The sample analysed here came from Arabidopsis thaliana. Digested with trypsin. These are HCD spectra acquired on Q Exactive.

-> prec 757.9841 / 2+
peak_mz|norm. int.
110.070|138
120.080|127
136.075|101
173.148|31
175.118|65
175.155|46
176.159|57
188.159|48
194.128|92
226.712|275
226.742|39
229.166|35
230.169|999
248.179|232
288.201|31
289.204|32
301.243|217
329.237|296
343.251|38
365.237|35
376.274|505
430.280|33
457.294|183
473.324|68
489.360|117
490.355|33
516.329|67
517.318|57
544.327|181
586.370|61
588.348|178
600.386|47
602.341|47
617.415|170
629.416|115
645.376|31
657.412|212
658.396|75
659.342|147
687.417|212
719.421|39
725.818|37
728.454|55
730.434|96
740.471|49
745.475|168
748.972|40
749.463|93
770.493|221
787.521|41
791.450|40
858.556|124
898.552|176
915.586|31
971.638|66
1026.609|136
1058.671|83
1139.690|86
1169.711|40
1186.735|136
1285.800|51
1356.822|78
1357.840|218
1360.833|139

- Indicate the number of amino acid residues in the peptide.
  9 residues long.

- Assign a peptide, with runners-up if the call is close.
  (tmt)-VQSLLQQIK(tmt)
ID confidence: 0.99

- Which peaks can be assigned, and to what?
  230.169: tag ion, 301.243: a1, 329.237: b1, 376.274: y1, 457.294: b2, 489.360: y2, 490.355: y2 13C, 516.329: a3, 544.327: b3, 600.386: y3-NH3, 617.415: y3, 629.416: a4, 657.412: b4, 745.475: y4, 748.972: p-H2O^2, 749.463: p-NH3^2, 770.493: b5, 858.556: y5, 898.552: b6, 971.638: y6, 1026.609: b7, 1058.671: y7, 1139.690: b8, 1169.711: y8-NH3, 1186.735: y8